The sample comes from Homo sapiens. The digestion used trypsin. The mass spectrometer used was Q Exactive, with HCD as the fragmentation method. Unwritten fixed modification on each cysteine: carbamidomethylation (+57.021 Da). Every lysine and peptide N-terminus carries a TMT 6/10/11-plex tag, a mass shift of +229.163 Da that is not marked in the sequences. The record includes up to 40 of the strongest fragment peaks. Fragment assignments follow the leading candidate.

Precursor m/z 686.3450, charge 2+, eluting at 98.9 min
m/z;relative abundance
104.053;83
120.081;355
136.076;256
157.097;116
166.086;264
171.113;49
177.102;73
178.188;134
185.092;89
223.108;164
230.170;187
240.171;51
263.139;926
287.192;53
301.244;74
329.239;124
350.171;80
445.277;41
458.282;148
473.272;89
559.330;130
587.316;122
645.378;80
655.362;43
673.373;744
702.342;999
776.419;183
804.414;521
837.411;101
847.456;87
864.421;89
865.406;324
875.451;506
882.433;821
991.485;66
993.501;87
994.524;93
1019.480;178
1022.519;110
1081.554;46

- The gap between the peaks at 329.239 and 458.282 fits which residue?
  Here the gap is 129.043, a match for glutamate (E) with its residue mass of 129.043.

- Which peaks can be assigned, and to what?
  263.139: y2
673.373: b4
804.414: b5
875.451: b6
120.081: Imm-F
166.086: y1
230.170: whole tag
776.419: a5
458.282: b2
559.330: b3
329.239: b1
157.097: internal SP-CO
1022.519: b7
994.524: a7
185.092: internal SP
847.456: a6
104.053: Imm-M
350.171: y3
645.378: a4
301.244: a1
655.362: b4-H2O

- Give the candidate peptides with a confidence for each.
  VETNMAFSPF, probability 0.99

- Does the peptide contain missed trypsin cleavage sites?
  None.

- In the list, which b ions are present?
  b1, b2, b3, b4, b5, b6 and b7.

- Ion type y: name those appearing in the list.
  y1, y2 and y3.

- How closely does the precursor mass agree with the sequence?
  Since the calculated m/z is 686.3444, the error works out to +0.8 ppm.